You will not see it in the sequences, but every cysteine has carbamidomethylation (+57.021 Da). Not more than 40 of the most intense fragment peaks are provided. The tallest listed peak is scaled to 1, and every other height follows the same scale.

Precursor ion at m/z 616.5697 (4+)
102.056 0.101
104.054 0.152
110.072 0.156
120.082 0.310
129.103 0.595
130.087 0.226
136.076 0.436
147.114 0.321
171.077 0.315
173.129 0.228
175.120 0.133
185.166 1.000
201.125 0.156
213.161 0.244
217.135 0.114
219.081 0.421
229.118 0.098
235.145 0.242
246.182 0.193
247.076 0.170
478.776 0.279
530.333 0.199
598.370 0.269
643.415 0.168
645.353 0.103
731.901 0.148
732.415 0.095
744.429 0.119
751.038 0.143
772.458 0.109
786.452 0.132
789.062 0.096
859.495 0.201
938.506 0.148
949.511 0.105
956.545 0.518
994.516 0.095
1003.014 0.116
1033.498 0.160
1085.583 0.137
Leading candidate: VLDMENSFKEGKEPSEIGNLVK
Reliability: very high, 99%
Other possibilities: none
Formula: C107H175N27O37S; Backbone bonds with an ion: 11 of 21; Taxon: Homo sapiens; Neutral mass: 2462.250 Da; Stretches of unproven order: V1-L2, D3-M4, N6-K12, G18-L20
Interpreted peaks: y1 147.114, y2 246.182, y5 530.333, y6 643.415, y7 772.458, y8 859.495, y9 956.545, y9 2+ 478.776, y10 1085.583, y17 2+ 938.506, y18 2+ 1003.014, y20 3+ 751.038, b2 213.161, y1-H2O 129.103, y1-NH3 130.087, y18-NH3 2+ 994.516, a2 185.166, LD-CO internal 201.125, DM-CO internal 219.081, LD internal 229.118, DM internal 247.076, imm. E 102.056, imm. M 104.054, imm. F 120.082

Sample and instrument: The origin of the sample is Homo sapiens. Experimental condition: material: cell line; strain: OVCA433. Protease for the digest: trypsin. These are HCD spectra.